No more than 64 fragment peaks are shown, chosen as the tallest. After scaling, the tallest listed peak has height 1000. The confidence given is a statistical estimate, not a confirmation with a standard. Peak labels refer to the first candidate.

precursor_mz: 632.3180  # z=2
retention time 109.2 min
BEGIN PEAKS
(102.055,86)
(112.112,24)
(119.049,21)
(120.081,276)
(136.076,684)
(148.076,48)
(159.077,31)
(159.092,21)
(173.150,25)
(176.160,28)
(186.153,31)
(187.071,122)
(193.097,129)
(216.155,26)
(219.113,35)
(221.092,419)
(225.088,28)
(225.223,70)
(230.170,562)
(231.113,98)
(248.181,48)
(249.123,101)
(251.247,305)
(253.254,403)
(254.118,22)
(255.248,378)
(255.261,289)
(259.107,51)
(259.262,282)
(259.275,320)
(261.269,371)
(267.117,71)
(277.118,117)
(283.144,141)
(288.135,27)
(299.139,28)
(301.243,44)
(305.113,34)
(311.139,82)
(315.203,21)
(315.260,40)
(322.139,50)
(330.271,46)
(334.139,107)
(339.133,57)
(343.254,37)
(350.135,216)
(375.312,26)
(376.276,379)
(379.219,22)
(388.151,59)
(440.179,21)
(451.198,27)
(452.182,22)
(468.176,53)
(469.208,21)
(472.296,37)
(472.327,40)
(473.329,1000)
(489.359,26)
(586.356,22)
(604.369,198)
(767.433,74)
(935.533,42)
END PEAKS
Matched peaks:
| m/z | ion |
|---|---|
| 102.055 | E immonium |
| 120.081 | F immonium |
| 136.076 | Y immonium |
| 159.077 | int. GE-CO |
| 187.071 | int. GE |
| 193.097 | a2+ |
| 221.092 | b2+ |
| 230.170 | cleaved tag |
| 249.123 | int. EF-CO |
| 259.107 | int. EF-H2O |
| 277.118 | int. EF |
| 283.144 | int. FY-CO |
| 311.139 | int. FY |
| 322.139 | a3+ |
| 334.139 | int. GEF |
| 350.135 | b3+ |
| 376.276 | y1+ |
| 440.179 | int. EFY |
| 473.329 | y2+ |
| 586.356 | y3-H2O+ |
| 604.369 | y3+ |
| 767.433 | y4+ |
Peptide call: YGEFYMPK[TMT6plex] (confidence 0.99)
Modified residues: a TMT 6/10/11-plex tag on K8 | Chemical formula: C58[13C]4H87N10[15N]O15S | Matched intensity: 57% | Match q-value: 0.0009 | Protein's organism: Mytilus galloprovincialis | Observed mass: 1262.621 Da

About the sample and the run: Source species: Mytilus galloprovincialis. Experimental condition: material: oocytes; multiplexed conditions: seawater control, DMSO 1.5 M, ethylene glycol 1.5 M, each cryoprotectant with flash freezing or monitored slow freezing; fraction: 6. Proteins were proteolysed with trypsin. The data come from LTQ Orbitrap Elite.